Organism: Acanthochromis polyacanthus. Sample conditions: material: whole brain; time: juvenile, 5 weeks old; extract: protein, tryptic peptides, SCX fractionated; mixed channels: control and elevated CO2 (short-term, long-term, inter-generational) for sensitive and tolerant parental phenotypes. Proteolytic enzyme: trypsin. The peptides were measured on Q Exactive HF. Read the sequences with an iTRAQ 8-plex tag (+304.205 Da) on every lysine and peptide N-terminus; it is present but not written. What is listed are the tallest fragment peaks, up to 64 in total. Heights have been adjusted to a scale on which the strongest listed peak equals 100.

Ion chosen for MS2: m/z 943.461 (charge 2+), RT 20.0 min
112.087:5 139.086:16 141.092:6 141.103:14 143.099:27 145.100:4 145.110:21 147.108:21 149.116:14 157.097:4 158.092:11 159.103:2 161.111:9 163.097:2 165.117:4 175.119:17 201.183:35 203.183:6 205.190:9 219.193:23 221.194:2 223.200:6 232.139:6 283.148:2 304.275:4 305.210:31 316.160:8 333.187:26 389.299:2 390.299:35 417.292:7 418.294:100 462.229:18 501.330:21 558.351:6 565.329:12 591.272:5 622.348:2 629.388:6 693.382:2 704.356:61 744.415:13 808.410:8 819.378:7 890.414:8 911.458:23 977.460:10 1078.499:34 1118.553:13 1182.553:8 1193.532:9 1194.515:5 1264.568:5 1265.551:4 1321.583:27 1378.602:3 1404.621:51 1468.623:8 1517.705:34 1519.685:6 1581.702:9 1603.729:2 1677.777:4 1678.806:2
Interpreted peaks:
175.119 y1 +R
232.139 y2 +G
333.187 y3 +T
462.229 y4 +E
591.272 y5 +E
704.356 y6 +L
819.378 y7 +D
890.414 y8 +A
977.460 y9 +S
1078.499 y10 +T
1193.532 y11 +D
1264.568 y12 +A
1321.583 y13 +G
1468.623 y14 +M(+15.99)
418.294 b1 +I
565.329 b2 +M(+15.99)
622.348 b3 +G
693.382 b4 +A
808.410 b5 +D
1182.553 b9
158.092 y1-NH3
316.160 y3-NH3
1404.621 y14-CH4SO
501.330 b2-CH4SO
558.351 b3-CH4SO
629.388 b4-CH4SO
744.415 b5-CH4SO
1118.553 b9-CH4SO
390.299 a1
911.458 p-CH4SO 2+
112.087 imm(R-NH3)
305.210 cleaved tag
Likeliest peptide: IM(+15.99)GADTSADLEETGR [99%]
Modifications: oxidation on M2
Elemental formula: C69[13C]7H128N21[15N]O31S
Explained intensity: 66%
Cleavages seen: 14 of 14
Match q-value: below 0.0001
Stretches of unproven order: none